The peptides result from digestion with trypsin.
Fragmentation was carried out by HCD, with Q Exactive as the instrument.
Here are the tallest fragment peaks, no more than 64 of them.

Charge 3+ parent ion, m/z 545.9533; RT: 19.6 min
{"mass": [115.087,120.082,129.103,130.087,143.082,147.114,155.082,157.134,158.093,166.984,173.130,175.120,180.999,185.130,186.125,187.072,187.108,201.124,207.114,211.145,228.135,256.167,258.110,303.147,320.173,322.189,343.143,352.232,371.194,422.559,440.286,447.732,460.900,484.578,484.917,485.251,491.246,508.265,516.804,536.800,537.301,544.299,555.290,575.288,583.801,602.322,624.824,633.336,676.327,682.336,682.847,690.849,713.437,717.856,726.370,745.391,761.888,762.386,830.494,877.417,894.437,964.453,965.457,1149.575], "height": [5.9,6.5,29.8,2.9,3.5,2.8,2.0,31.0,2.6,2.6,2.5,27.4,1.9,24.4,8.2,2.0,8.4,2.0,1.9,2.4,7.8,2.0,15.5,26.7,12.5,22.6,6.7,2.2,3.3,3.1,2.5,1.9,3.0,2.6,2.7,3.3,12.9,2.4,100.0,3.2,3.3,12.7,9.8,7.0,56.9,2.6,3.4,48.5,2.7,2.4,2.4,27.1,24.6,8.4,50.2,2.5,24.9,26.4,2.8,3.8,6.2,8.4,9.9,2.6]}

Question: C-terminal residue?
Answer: Arginine [R].

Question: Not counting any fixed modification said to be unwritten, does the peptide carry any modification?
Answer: Modifications to report: none.

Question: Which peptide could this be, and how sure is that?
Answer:
1) LAADVGKSGTEREFR [confident, 99%]

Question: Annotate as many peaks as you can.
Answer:
- AA-CO internal, 115.087
- immonium F, 120.082
- AA internal, 143.082
- a2, 157.134
- y1-NH3, 158.093
- y1, 175.120
- b2, 185.130
- GK internal, 186.125
- AD internal, 187.072
- b3, 256.167
- AAD internal, 258.110
- y2, 322.189
- b4, 371.194
- y7^2+, 447.732
- y12^3+, 460.900
- y13^3+, 484.578
- y13^3+ iso1, 484.917
- y13^3+ iso2, 485.251
- y8^2+, 491.246
- y9^2+, 555.290
- y10-NH3^2+, 575.288
- y10^2+, 583.801
- y11-NH3^2+, 624.824
- y11^2+, 633.336
- y12-NH3^2+, 682.336
- y12^2+, 690.849
- y13-NH3^2+, 717.856
- y13^2+, 726.370
- y14^2+, 761.888
- y14^2+ iso1, 762.386
- y7-NH3, 877.417
- y8-NH3, 964.453
- y8-NH3 iso1, 965.457
- y10-NH3, 1149.575